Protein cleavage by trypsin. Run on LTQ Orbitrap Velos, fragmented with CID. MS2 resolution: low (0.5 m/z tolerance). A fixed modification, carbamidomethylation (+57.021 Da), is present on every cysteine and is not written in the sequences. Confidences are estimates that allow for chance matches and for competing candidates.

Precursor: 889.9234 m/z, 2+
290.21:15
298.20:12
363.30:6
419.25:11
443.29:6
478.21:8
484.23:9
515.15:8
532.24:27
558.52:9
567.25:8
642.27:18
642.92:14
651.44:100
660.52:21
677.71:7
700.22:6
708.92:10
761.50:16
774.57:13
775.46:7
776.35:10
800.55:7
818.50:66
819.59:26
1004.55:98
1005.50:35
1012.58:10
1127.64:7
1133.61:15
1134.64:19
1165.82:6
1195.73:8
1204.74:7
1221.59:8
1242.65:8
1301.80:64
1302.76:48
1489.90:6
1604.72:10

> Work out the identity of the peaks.
290.21 [y2]; 363.30 [b3]; 419.25 [y3]; 478.21 [b4]; 532.24 [y4]; 558.52 [y9-H2O^2]; 567.25 [y9^2]; 651.44 [y11^2]; 660.52 [y5]; 708.92 [y12^2]; 761.50 [y6]; 800.55 [y7-H2O]; 818.50 [y7]; 819.59 [y7 M+1]; 1004.55 [y8]; 1005.50 [y8 M+1]; 1133.61 [y9]; 1204.74 [y10]; 1301.80 [y11]; 1302.76 [y11 M+1]; 1489.90 [b13]; 1604.72 [b14]

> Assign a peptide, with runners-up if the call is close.
TNFDPAEWGTKIEDR [very strong]

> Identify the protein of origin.
Sperm surface protein Sp17 (SPA17, A0A8D0M0X5), residues 53 to 67.